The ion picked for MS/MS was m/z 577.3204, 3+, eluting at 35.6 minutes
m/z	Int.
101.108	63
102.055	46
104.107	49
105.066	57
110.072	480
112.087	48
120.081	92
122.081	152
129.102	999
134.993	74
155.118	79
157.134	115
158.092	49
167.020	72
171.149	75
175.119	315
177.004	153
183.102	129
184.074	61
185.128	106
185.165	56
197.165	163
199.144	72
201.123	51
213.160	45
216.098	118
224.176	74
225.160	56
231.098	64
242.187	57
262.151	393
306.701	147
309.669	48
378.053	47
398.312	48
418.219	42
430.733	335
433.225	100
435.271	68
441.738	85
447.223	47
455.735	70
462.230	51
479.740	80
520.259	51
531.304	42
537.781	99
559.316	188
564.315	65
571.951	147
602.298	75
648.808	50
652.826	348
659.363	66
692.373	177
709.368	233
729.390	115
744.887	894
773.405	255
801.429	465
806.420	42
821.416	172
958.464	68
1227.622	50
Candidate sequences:
1. KLAITEVDLERAESR - very high
Modifications: none
Precursor mass error: +1.4 ppm
Intensity explained: 44%
Bond coverage: 11 of 14
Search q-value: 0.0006
Neutral mass: 1728.939 Da
Order taken from the database: V7-D8, L9-E10, A12-E13
Explained peaks:
175.119	y1
262.151	y2
462.230	y4
309.669	y5 2+
430.733	y7 2+
537.781	y9 2+
602.298	y10 2+
652.826	y11 2+
709.368	y12 2+
744.887	y13 2+
801.429	y14 2+
242.187	b2
158.092	y1-NH3
958.464	y8-NH3
224.176	b2-H2O
225.160	b2-NH3
101.108	a1
157.134	internal LA-CO
185.128	internal LA
231.098	internal TE
102.055	imm E
112.087	imm R-NH3

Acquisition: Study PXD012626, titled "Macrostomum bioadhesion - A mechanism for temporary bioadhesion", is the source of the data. Sample origin: Macrostomum lignano. Sample details: strain: DV1. Proteolysis: trypsin. Tandem mass spectra were obtained on Q Exactive by means of HCD fragmentation.